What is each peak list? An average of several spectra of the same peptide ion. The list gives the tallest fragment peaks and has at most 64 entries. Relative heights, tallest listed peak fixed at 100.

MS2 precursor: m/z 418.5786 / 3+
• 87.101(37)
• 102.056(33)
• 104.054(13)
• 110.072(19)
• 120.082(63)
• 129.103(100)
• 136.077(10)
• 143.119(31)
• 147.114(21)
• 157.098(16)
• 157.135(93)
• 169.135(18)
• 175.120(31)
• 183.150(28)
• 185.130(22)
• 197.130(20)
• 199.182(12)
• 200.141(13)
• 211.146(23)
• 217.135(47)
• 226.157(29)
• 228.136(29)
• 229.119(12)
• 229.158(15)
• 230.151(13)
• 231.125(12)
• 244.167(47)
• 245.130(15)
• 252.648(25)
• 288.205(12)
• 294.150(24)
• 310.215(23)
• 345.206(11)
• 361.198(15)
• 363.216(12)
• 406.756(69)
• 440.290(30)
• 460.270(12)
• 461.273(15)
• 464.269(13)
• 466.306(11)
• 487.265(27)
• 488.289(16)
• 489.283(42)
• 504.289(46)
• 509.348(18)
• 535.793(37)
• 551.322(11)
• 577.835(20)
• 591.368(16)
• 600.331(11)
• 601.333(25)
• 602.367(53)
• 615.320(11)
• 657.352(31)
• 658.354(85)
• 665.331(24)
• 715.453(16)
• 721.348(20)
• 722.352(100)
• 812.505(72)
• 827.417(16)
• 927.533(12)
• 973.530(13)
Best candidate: VGGIDPLIGREK, firm
Calculated monoisotopic mass: 1252.7139 Da; Cleavages seen: 8 of 11; Species: Escherichia coli
Annotated peaks: 102.056 -> immonium E | 129.103 -> a(2) | 147.114 -> y(1) | 157.098 -> b(2) | 228.136 -> int(GGI) | 406.756 -> y(7)++ | 464.269 -> y(8)++ | 489.283 -> y(4) | 577.835 -> y(11)++ | 602.367 -> y(5) | 715.453 -> y(6) | 812.505 -> y(7) | 927.533 -> y(8)

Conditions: This sample is of Escherichia coli origin. Precursor fragmentation: HCD.